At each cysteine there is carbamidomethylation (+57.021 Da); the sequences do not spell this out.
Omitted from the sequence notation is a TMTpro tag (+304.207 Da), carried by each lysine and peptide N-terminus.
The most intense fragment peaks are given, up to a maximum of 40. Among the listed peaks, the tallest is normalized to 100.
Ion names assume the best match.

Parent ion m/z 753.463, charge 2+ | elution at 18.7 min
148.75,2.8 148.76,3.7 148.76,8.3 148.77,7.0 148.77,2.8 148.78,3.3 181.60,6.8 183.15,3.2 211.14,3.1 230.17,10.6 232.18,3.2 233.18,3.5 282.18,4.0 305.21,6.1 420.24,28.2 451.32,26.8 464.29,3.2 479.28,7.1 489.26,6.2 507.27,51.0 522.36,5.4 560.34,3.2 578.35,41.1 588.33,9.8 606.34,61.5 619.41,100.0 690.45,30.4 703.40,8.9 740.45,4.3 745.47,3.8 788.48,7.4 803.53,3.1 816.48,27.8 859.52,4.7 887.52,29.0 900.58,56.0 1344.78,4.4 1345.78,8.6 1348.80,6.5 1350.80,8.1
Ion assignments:
- 183.15: int. PL-28
- 211.14: int. PL
- 282.18: int. PLA
- 305.21: intact tag
- 420.24: b1
- 451.32: y1
- 479.28: a2
- 489.26: b2-18
- 507.27: b2
- 522.36: y2
- 578.35: a3
- 588.33: b3-18
- 606.34: b3
- 619.41: y3
- 690.45: y4
- 703.40: b4
- 788.48: a5
- 803.53: y5
- 816.48: b5
- 859.52: a6
- 887.52: b6
- 900.58: y6
Putative IDs:
* DSVPLAPAK | 0.99
Modifications: only the fixed ones | Organism: Mus musculus | Order taken from the database: none

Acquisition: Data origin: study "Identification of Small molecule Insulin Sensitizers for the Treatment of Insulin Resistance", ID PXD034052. Sample organism: Mus musculus. The sample: multiplex: pooled TMTpro-16plex channels of mixed experimental conditions. Proteins were cut into peptides with trypsin. Run on Orbitrap Eclipse, fragmented with HCD.